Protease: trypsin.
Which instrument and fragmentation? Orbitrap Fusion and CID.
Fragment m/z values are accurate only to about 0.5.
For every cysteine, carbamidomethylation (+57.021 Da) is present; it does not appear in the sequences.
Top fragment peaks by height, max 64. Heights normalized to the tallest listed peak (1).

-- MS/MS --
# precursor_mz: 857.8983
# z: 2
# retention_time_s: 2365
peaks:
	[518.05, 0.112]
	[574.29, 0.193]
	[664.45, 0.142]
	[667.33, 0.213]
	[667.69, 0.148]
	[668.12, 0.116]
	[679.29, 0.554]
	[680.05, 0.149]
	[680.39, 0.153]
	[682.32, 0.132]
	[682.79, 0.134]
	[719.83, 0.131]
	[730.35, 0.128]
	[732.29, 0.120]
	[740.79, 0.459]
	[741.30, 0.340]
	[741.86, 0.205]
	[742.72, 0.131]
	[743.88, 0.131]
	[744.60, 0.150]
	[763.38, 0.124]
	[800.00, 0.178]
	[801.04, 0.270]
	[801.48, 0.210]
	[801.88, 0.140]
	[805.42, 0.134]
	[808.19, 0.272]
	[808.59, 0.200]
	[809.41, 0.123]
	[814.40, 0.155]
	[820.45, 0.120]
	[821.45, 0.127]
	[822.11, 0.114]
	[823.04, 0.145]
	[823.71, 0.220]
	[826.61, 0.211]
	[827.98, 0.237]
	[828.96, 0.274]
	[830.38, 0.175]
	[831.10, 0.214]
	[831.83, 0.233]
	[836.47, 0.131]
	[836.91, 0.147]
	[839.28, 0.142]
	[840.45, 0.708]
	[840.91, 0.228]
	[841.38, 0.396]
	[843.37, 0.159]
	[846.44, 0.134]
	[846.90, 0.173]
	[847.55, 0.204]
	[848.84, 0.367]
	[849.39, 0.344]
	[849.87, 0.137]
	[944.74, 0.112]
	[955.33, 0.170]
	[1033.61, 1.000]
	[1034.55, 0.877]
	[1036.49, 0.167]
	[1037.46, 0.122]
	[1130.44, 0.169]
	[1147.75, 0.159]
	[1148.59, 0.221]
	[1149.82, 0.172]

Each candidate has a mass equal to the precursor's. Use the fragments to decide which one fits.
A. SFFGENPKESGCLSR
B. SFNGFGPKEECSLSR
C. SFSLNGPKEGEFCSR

Answer: A
Tally of matched b and y ions: 10 for A, 2 for B and 3 for C.

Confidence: confident
Interpreted peaks: 574.29 is y5-H2O or y10(2+) | 664.45 is b6-H2O | 679.29 is y6 | 682.32 is b6 | 740.79 is y13(2+) | 848.84 is parent-H2O(2+) | 1033.61 is y9 | 1036.49 is b9 | 1037.46 is b9+i | 1147.75 is y10